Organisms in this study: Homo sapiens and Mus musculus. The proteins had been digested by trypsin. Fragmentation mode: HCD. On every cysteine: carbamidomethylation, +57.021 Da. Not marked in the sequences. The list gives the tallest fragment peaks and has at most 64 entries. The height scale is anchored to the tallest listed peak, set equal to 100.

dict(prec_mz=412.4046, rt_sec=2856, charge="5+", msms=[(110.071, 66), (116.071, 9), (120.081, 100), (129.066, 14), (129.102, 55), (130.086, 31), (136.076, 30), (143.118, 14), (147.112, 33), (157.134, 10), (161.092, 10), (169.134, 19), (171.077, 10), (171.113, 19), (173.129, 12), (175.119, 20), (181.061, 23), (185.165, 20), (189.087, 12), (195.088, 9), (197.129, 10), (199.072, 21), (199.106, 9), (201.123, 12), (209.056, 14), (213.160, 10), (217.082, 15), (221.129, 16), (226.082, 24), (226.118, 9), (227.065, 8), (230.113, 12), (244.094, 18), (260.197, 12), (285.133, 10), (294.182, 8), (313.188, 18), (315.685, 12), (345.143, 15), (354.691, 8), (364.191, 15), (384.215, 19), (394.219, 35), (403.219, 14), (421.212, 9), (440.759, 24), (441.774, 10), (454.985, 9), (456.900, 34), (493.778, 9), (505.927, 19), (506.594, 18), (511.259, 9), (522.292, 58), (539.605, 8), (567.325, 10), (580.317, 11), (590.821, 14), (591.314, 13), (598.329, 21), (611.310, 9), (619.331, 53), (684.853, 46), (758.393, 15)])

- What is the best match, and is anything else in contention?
  ENPTTFMGHYLHEVARR
Reliability: 99%

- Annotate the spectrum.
  y1 175.119, y5^2 315.685, y6^2 384.215, y7^2 440.759, y8^2 522.292, y9^2 590.821, y9^3 394.219, y10^2 619.331, y11^2 684.853, y11^3 456.900, y12^2 758.393, y12^3 505.927, y13^3 539.605, b2 244.094, b2-18 226.082, b2-17 227.065, int. VA-28 143.118, int. VA 171.113, int. GH 195.088, int. PT 199.106, immonium H 110.071, immonium F 120.081, immonium Y 136.076

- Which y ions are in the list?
  y1, y5, y6, y7, y8, y9, y10, y11, y12 and y13.